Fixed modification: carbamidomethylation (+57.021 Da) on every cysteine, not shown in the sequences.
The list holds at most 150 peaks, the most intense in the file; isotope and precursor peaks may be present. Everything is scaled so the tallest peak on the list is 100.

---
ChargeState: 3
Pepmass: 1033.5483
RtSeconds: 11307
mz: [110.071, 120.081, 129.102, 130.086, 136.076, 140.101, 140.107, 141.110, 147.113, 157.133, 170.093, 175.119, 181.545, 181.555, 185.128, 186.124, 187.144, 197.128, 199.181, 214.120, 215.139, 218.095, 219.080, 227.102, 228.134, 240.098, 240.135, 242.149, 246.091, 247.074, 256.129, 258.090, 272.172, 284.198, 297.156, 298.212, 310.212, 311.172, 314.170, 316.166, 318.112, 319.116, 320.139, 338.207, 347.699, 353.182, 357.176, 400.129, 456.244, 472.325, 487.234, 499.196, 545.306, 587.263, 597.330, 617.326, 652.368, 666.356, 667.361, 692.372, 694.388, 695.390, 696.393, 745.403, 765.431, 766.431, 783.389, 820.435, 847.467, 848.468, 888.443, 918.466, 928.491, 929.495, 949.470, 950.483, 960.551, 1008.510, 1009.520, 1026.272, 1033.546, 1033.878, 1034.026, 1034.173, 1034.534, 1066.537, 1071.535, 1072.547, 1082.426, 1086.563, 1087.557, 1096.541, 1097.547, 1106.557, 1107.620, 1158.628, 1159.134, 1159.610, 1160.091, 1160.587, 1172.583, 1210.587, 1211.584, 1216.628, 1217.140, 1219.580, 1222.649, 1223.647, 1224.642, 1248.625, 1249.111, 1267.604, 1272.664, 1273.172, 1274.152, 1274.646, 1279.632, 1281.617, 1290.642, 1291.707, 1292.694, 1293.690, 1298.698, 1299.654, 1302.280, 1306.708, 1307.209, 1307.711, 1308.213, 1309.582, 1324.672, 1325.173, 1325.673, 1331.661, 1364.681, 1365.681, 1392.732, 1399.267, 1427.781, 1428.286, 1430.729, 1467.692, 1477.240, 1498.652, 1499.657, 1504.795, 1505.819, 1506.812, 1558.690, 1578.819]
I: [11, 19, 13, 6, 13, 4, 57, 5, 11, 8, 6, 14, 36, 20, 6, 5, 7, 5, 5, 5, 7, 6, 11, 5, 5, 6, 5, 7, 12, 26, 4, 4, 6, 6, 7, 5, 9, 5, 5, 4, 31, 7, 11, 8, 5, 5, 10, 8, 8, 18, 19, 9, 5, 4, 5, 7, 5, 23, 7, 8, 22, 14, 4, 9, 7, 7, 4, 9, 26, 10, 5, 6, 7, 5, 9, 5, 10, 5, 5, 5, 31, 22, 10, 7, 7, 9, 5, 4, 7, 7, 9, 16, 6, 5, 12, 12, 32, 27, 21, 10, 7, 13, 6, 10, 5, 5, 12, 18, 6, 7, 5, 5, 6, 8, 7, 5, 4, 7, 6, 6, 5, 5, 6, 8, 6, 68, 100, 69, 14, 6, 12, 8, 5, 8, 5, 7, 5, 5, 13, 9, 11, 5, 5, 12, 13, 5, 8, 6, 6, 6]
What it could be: {"NMGK[Propionyl]PAQPALSREELEALFLPYDLK[Propionyl]R": "40%"}
Precursor neutral mass: 3097.623 Da
Annotated peaks: y(1) at 175.12 | y(3) at 472.33 | y(6) at 847.47 | y(7) at 960.55 | y(8) at 1107.62 | y(19)(2+) at 1158.63 | y(22)(2+) at 1306.71 | b(2) at 246.09 | b(4) at 487.23 | b(7) at 783.39 | y(8)-H2O(2+) at 545.31 | a(2) at 218.10 | p(3+) at 1033.55 | int(PAQ) at 297.16 | int(LEA) at 314.17 | Imm-F at 120.08 | Imm-Y at 136.08 | y(6)+i at 848.47 | p(3+)+i at 1033.88 | y(19)(2+)+i at 1159.13 | y(22)(2+)+i at 1307.21 | y(22)(2+)+2i at 1307.71 | y(22)(2+)+3i at 1308.21

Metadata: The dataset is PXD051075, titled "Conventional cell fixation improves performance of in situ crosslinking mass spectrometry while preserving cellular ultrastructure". Species in the dataset: Escherichia coli and Homo sapiens. Sample details: strain: A549; material: cells; treatment: no fixation; dose: 1 mM labeling reagent; time: 30 min labeling; medium: Ham's F-12K with 10% FBS. Enzymatic digestion was performed using trypsin. Measured on Orbitrap Eclipse (HCD).